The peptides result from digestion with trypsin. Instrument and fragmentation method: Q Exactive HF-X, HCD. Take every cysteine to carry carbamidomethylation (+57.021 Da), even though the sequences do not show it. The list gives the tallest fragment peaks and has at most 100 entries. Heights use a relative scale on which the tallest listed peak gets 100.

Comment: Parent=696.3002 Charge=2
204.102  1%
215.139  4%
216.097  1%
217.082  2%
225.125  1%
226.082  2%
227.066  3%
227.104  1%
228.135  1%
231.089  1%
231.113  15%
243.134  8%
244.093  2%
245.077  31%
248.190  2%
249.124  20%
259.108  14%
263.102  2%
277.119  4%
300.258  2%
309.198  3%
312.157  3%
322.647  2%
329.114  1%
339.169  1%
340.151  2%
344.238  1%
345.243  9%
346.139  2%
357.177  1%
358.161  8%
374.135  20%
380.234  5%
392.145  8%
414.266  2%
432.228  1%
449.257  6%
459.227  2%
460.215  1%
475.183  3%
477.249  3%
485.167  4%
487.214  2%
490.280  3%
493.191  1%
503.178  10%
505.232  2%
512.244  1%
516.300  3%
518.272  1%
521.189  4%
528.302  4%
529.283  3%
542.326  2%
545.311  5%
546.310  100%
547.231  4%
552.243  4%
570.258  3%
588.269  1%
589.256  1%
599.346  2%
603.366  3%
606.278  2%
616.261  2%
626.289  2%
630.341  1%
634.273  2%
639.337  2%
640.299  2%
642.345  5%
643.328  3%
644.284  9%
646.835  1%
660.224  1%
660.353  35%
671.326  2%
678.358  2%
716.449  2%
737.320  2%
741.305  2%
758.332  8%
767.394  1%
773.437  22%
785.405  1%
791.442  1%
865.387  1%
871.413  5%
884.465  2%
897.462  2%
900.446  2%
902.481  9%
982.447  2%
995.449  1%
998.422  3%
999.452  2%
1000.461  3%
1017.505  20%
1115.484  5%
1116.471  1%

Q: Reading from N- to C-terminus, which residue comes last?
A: R = arginine.

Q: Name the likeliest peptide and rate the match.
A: EFDELNPS[+79.9663]AQR[+6.0201]
Reliability: 99%
Could also be: none in contention

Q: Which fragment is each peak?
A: 309.20: y2, 380.23: y3, 547.23: y4, 644.28: y5, 322.65: y5^2+, 758.33: y6, 871.41: y7, 1000.46: y8, 1115.48: y9, 277.12: b2, 392.15: b3, 521.19: b4, 634.27: b5, 449.26: y4-H3PO4, 546.31: y5-H3PO4, 660.35: y6-H3PO4, 741.31: y6-NH3, 773.44: y7-H3PO4, 902.48: y8-H3PO4, 982.45: y8-H2O, 1017.51: y9-H3PO4, 259.11: b2-H2O, 374.14: b3-H2O, 503.18: b4-H2O, 616.26: b5-H2O, 249.12: a2, 493.19: a4, 606.28: a5, 215.14: internal-EL-CO, 217.08: internal-DE-CO, 225.13: internal-EL-H2O, 227.07: internal-DE-H2O, 228.14: internal-LN, 243.13: internal-EL, 245.08: internal-DE, 263.10: internal-FD, 339.17: internal-ELN-H2O, 340.15: internal-DEL-H2O, 357.18: internal-ELN, 358.16: internal-DEL, 505.23: internal-FDEL

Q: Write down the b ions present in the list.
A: b2, b3, b4 and b5.

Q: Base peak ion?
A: m/z 546.310 is y5-H3PO4: the last 5 residues (PSAQR), charge 1+ after loss of phosphoric acid.